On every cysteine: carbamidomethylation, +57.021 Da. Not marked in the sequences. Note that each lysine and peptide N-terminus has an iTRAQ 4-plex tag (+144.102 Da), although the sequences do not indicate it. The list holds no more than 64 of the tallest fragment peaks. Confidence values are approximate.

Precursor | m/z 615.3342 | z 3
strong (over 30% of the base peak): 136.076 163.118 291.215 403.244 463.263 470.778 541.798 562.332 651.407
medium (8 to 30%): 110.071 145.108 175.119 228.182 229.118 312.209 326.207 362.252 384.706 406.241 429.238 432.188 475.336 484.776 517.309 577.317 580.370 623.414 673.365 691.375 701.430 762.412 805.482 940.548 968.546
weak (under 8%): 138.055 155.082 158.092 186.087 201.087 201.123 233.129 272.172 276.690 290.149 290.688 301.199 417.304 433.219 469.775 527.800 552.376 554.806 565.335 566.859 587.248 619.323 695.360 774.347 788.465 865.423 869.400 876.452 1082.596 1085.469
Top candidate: KYAPGYNAEVGDK, 0.99
Modified residues: only the fixed ones
Molecular formula: C75[13C]9H130N19[15N]3O24
Calculated monoisotopic mass: 1842.9841 Da
Precursor error: -1.8 ppm
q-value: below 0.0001
From protein: NADH dehydrogenase [ubiquinone] 1 alpha subcomplex subunit 10, mitochondrial (Ndufa10, Q99LC3)
Taxon: Mus musculus
Measured neutral mass: 1842.981 Da
Order not shown by the fragments: P4-G5
Peak labels:
291.215	y_1
406.241	y_2
463.263	y_3
562.332	y_4
691.375	y_5
762.412	y_6
876.452	y_7
417.304	b_1
580.370	b_2
290.688	b_2²⁺
651.407	b_3
326.207	b_3²⁺
805.482	b_5
403.244	b_5²⁺
968.546	b_6
484.776	b_6²⁺
1082.596	b_7
541.798	b_7²⁺
577.317	b_8²⁺
673.365	y_5-H2O
552.376	a_2
623.414	a_3
940.548	a_6
155.082	internal-PG
158.092	internal-NA-CO
186.087	internal-NA
201.087	internal-AE
201.123	internal-EV-CO
229.118	internal-EV
432.188	internal-PGYN
136.076	imm Y
145.108	whole tag

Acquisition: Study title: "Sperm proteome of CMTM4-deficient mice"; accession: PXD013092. The sample was obtained from Mus musculus. Recorded for this sample: material: sperm; itraq mix: Cmtm4 knockout and wild type. Proteolysis was carried out with trypsin. Run on Q Exactive.